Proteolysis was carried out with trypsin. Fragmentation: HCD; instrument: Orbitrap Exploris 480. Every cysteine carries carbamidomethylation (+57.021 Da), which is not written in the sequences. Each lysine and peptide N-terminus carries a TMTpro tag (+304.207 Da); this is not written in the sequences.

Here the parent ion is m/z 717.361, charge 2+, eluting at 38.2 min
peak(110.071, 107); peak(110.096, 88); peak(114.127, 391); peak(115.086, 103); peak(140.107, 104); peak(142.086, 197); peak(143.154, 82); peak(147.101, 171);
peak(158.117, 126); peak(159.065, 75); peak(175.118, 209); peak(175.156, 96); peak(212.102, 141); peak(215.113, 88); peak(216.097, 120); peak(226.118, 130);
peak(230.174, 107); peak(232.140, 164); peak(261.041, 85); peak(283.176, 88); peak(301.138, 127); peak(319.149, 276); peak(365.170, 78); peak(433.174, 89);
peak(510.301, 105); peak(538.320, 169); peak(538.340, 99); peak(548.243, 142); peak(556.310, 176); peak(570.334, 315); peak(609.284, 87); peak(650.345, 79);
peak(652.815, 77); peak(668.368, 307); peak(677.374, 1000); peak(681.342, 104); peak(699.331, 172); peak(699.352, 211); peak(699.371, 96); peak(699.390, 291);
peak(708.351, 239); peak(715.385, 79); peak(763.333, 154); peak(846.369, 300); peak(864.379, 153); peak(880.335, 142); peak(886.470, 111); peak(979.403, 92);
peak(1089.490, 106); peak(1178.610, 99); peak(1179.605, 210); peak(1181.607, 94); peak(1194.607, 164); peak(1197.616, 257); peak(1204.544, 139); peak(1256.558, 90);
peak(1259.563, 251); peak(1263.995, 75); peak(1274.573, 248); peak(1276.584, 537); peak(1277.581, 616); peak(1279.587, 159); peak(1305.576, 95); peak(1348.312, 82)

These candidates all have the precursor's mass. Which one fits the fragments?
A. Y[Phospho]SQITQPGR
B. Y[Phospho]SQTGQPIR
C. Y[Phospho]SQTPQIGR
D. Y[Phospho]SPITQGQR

Option: C; peptide: Y[Phospho]SQTPQIGR. Matches (b and y ions) = 5 for A, 6 for B, 8 for C and 3 for D.

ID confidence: 99%
Assigned peaks: y(1)+ (175.118); y(2)-NH3+ (215.113); y(2)+ (232.140); b(1)+ (548.243); y(5)+ (570.334); precursor-H3PO4++ (668.368); precursor-H2O++ (708.351); b(3)+ (763.333); b(4)-H2O+ (846.369); b(4)+ (864.379); y(8)+ (886.470); b(6)+ (1089.490)